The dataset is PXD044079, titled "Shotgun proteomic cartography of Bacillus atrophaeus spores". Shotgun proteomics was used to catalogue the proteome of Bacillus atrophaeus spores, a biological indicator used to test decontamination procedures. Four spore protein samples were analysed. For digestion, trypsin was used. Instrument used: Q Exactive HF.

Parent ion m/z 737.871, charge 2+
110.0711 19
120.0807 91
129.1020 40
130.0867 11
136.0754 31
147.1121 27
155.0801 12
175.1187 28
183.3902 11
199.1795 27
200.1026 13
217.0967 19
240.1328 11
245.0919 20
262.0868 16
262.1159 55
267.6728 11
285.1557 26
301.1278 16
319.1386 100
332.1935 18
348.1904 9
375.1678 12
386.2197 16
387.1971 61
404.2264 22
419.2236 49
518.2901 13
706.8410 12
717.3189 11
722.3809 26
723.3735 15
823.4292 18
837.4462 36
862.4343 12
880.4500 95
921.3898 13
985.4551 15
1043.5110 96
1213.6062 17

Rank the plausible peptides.
FNGLYGTGFVSGQK
Reliability: 99%

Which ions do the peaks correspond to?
{"120.0807": "immonium F", "129.1020": "y1-H2O", "130.0867": "y1-NH3", "136.0754": "immonium Y", "147.1121": "y1", "245.0919": "b2-NH3", "262.1159": "b2", "285.1557": "NGL internal", "301.1278": "b3-H2O", "319.1386": "b3", "332.1935": "y3", "419.2236": "y4", "518.2901": "y5", "722.3809": "y7", "823.4292": "y8", "862.4343": "y9-H2O", "880.4500": "y9", "1043.5110": "y10", "1213.6062": "y12"}

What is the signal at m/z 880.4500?
m/z 880.4500 corresponds to y9, i.e. the last 9 residues (GTGFVSGQK), charge 1+.

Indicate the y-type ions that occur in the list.
y1, y3, y4, y5, y7, y8, y9, y10 and y12.

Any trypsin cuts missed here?
None were missed.